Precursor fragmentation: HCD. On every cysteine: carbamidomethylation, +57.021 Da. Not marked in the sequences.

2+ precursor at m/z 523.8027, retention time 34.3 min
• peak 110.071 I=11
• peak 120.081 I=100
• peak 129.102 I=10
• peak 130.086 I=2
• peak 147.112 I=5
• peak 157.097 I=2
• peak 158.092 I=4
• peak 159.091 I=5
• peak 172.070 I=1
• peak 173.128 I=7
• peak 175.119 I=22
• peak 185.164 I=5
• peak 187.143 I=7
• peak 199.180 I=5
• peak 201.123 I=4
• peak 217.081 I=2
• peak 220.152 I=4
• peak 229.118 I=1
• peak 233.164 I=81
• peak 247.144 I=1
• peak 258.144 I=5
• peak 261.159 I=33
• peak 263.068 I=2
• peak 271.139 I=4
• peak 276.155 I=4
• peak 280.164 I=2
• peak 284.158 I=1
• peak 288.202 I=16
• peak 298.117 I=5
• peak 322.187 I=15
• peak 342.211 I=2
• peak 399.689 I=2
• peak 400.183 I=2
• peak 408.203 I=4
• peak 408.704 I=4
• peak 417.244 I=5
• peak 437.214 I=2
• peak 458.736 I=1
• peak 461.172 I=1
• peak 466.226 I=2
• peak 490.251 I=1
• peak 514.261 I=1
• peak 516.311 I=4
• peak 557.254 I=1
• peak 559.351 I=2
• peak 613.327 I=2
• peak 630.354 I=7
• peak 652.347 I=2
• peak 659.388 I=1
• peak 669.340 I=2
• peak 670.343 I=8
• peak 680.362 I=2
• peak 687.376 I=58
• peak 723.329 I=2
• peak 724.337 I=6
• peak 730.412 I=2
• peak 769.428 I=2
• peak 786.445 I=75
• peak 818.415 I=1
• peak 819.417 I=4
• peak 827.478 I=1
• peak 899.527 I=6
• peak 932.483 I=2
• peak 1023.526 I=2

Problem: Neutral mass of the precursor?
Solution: 1045.591 Da, obtained as 2 × (m/z − 1.00728).

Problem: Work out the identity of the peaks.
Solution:
y1+ 175.119
y2+ 288.202
y4+ 516.311
y6+ 687.376
y7+ 786.445
y8+ 899.527
b2+ 261.159
b4+ 417.244
b6+ 630.354
y1-NH3+ 158.092
y6-NH3+ 670.343
b5-NH3+ 514.261
b6-NH3+ 613.327
a2+ 233.164
internal VG-CO 129.102
internal VG 157.097
internal GN 172.070
internal VE-CO 201.123
internal VE 229.118
internal VGN 271.139
internal GNVE 400.183
immonium F 120.081

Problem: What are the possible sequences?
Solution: FLVGNVEIR, firm, 99%

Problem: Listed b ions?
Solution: b2, b4 and b6.

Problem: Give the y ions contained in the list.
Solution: y1, y2, y4, y6, y7 and y8.

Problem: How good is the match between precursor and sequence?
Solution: Theory gives m/z 523.8033; the error is then -1.1 ppm.

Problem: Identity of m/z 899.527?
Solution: The annotation at m/z 899.527 is y8+, which stands for the last 8 residues (LVGNVEIR), charge 1+.